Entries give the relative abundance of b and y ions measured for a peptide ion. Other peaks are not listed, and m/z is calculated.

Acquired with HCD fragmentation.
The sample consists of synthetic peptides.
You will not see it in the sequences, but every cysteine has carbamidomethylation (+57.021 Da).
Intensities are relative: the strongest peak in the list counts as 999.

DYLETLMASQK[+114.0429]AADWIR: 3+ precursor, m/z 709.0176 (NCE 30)
175.119 240 y1
279.098 999 b2
288.203 120 y2
392.182 260 b3
474.282 270 y3
487.264 40 y7(2+)
521.224 70 b4
551.294 60 y8(2+)
589.309 290 y4
594.810 220 y9(2+)
622.272 50 b5
630.328 180 y10(2+)
660.346 370 y5
695.848 350 y11(2+)
731.383 629 y6
735.356 40 b6
752.390 210 y12(2+)
802.914 350 y13(2+)
867.436 310 y14(2+)
923.978 250 y15(2+)
973.521 290 y7
1101.580 180 y8
1188.612 340 y9
1259.649 280 y10
1390.690 100 y11

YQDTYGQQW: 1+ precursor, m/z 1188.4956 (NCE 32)
205.097 370 y1
292.129 999 b2
333.156 519 y2
407.156 689 b3
508.204 719 b4
671.267 230 b5
681.299 100 y5
728.289 200 b6
856.347 210 b7

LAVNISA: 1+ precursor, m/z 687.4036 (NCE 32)
177.087 70 y2
185.128 639 b2
284.197 360 b3
290.171 90 y3
398.240 999 b4
404.214 70 y4
511.324 350 b5

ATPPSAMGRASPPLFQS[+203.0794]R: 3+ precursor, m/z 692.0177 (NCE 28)
173.092 154 b2
524.277 77 y7(2+)
854.428 307 y14(2+)
902.954 999 y15(2+)
951.481 845 y16(2+)

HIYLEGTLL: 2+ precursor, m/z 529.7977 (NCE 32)
132.102 799 y1
245.186 516 y2
251.150 716 b2
328.674 117 b5(2+)
357.184 67 b6(2+)
407.708 100 b7(2+)
414.214 450 b3
527.298 682 b4
656.340 699 b5
713.362 583 b6
814.409 999 b7
927.493 300 b8

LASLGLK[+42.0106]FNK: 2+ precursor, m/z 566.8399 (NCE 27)
147.113 50 y1
185.128 539 b2
261.156 80 y2
272.160 300 b3
374.721 30 y6(2+)
385.245 30 b4
408.224 150 y3
431.263 80 y7(2+)
442.266 40 b5
474.779 160 y8(2+)
510.298 40 y9(2+)
555.350 20 b6
578.330 200 y4
691.414 150 y5
725.456 20 b7
748.435 999 y6
861.519 210 y7
948.551 839 y8
986.567 10 b9
1019.588 200 y9

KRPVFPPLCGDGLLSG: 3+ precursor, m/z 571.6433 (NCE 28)
163.071 619 y2
276.155 50 y3
285.203 10 b2
314.700 20 b5(2+)
363.227 70 b6(2+)
411.753 30 b7(2+)
468.295 40 b8(2+)
548.310 40 b9(2+)
628.393 90 b5
634.334 30 b11(2+)
662.845 360 b12(2+)
719.387 999 b13(2+)
775.929 909 b14(2+)
819.445 20 b15(2+)
935.583 20 b8

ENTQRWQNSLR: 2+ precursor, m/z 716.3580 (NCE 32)
175.119 999 y1
617.337 250 y5
651.837 999 y10(2+)
803.416 749 y6
1257.597 250 b10

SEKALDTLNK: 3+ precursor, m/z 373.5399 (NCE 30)
147.113 629 y1
187.624 40 y3(2+)
217.082 290 b2
238.147 50 y4(2+)
261.156 999 y2
345.177 110 b3
374.240 490 y3
416.214 579 b4
451.769 80 y8(2+)
475.287 480 y4
529.298 230 b5
590.314 430 y5
644.325 170 b6
703.398 90 y6
745.373 90 b7
774.436 180 y7

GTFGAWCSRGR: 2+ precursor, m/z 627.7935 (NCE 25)
159.076 176 b2
175.119 735 y1
232.140 397 y2
306.145 132 b3
363.166 191 b4
411.195 176 y6(2+)
434.203 309 b5
446.714 147 y7(2+)
475.225 543 y8(2+)
475.274 191 y4
540.738 353 b10(2+)
548.759 999 y9(2+)
620.283 264 b6
635.304 220 y5
780.313 132 b7
821.384 162 y6
949.442 176 y8
1023.447 279 b9
1080.468 411 b10

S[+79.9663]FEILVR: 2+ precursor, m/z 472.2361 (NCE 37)
175.119 390 y1
274.187 170 y2
315.074 20 b2
387.271 460 y3
444.117 40 b3
500.355 999 y4
629.398 599 y5
776.466 130 y6

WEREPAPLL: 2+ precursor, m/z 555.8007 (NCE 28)
132.102 80 y1
245.186 40 y2
316.129 20 b2
342.239 310 y3
349.666 30 b5(2+)
385.185 100 b6(2+)
433.711 609 b7(2+)
472.230 20 b3
490.253 150 b8(2+)
601.273 40 b4
698.326 40 b5
769.363 999 b6
795.472 60 y7
924.515 50 y8
979.500 190 b8

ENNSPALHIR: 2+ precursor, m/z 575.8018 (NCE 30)
175.119 120 y1
244.093 110 b2
288.203 100 y2
353.722 180 y6(2+)
358.136 60 b3
397.238 50 y7(2+)
425.262 230 y3
445.168 40 b4
454.259 30 y8(2+)
511.281 10 y9(2+)
538.346 140 y4
609.383 90 y5
706.436 999 y6
793.468 230 y7
863.401 10 b8
907.511 180 y8
1021.554 10 y9

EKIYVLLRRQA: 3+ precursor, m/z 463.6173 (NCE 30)
258.145 10 b2
371.229 30 b3
378.746 60 y6(2+)
428.280 130 y7(2+)
509.811 649 y8(2+)
566.353 999 y9(2+)
630.401 40 y10(2+)